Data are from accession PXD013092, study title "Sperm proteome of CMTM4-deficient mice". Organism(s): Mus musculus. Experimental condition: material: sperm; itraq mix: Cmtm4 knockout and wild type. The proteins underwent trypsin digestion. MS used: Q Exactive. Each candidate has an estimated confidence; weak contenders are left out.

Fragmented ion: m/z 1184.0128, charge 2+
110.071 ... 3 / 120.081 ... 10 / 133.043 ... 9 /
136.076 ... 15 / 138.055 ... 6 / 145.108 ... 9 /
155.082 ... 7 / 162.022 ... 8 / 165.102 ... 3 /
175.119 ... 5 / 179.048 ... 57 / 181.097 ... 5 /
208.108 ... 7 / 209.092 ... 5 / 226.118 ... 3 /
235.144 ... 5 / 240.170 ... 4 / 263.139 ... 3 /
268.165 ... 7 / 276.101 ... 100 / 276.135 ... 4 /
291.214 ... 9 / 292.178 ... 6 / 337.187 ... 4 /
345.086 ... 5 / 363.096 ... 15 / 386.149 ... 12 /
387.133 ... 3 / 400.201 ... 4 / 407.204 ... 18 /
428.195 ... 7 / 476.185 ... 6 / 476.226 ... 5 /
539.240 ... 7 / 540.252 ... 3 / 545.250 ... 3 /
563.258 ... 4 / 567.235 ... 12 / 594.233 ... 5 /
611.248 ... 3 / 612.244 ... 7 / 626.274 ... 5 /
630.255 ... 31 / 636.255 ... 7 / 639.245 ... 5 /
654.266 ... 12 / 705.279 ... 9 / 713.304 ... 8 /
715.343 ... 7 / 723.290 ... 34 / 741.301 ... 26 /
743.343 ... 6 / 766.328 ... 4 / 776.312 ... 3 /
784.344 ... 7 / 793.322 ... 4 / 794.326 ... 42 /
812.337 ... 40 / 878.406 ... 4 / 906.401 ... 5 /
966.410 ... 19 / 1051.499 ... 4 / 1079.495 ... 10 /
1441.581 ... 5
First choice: [+144.1021]-FDC[+57.0215]SSAPGIC[+57.0215]SDLYVFQPC[+57.0215] (very strong)
Molecular formula: C100[13C]3H151N24[15N]O33S3
Error: -1.2 ppm
Intensity explained: 80%
Species: Mus musculus
Termini: one end was not made by the enzyme
Order not shown by the fragments: P7-G8, C10-D12, L13-Q17
Ions assigned: 120.081 imm. F, 133.043 imm. C(cam), 136.076 imm. Y, 145.108 tag ion, 155.082 internal PG, 179.048 y1, 226.118 internal QP, 235.144 internal YV-28, 263.139 internal YV, 268.165 internal PGI, 276.101 y2, 276.135 internal FQ, 292.178 b1, 345.086 internal DC[+57.0215]S-18, 363.096 internal DC[+57.0215]S, 386.149 y3-18, 387.133 y3-17, 407.204 b2, 428.195 internal PGIC[+57.0215], 539.240 a3, 567.235 b3, 626.274 a4, 630.255 internal PGIC[+57.0215]SD, 636.255 b4-18, 654.266 b4, 713.304 a5, 723.290 b5-18, 741.301 b5, 784.344 a6, 794.326 b6-18, 812.337 b6, 966.410 b8, 1051.499 a9, 1079.495 b9, 1441.581 b12